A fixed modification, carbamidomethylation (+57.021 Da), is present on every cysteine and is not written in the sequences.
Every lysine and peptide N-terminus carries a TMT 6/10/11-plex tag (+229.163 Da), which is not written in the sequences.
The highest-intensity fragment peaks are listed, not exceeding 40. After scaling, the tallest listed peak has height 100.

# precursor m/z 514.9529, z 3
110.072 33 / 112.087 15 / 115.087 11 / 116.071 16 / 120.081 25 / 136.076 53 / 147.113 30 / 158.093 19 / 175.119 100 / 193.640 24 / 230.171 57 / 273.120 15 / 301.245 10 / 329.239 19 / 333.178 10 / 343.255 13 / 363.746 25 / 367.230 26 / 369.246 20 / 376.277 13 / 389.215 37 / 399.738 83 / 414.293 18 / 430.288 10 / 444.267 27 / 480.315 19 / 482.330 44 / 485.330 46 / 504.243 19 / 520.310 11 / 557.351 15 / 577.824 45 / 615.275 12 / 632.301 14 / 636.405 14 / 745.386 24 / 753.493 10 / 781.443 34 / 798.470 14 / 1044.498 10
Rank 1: RLPSDLQDVDR
Confidence: almost certain, 99%
Molecular formula: C62[13C]4H112N19[15N]O22 | Theoretical neutral mass: 1541.8365 Da | Protein match: peptidylprolyl isomerase (Dmel\CG3511, Q960Q8) | Position in protein: 446-456 | Organism: Drosophila melanogaster | Precursor neutral mass: 1541.837 Da
Labelled peaks:
110.072 33 n/a / 112.087 15 Imm-R-NH3 / 115.087 11 n/a / 116.071 16 n/a / 120.081 25 n/a / 136.076 53 n/a / 147.113 30 n/a / 158.093 19 y1-NH3 / 175.119 100 y1 / 193.640 24 b1++ / 230.171 57 whole tag / 273.120 15 y2-NH3 / 301.245 10 n/a / 329.239 19 n/a / 333.178 10 n/a / 343.255 13 n/a / 363.746 25 n/a / 367.230 26 n/a / 369.246 20 n/a / 376.277 13 n/a / 389.215 37 y3 / 399.738 83 b5++ / 414.293 18 n/a / 430.288 10 n/a / 444.267 27 n/a / 480.315 19 n/a / 482.330 44 b2-NH3 / 485.330 46 n/a / 504.243 19 y4 / 520.310 11 b7++ / 557.351 15 n/a / 577.824 45 b8++ / 615.275 12 y5-NH3 / 632.301 14 y5 / 636.405 14 n/a / 745.386 24 y6 / 753.493 10 n/a / 781.443 34 b5-NH3 / 798.470 14 b5 / 1044.498 10 y9

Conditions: Sample: Drosophila melanogaster. Recorded for this sample: extract: iPOND streptavidin pull-down of EdU-labelled nascent chromatin; multiplexed conditions: EdU pulse and thymidine chase replicates. Cleavage enzyme: trypsin. The fragmentation method was HCD.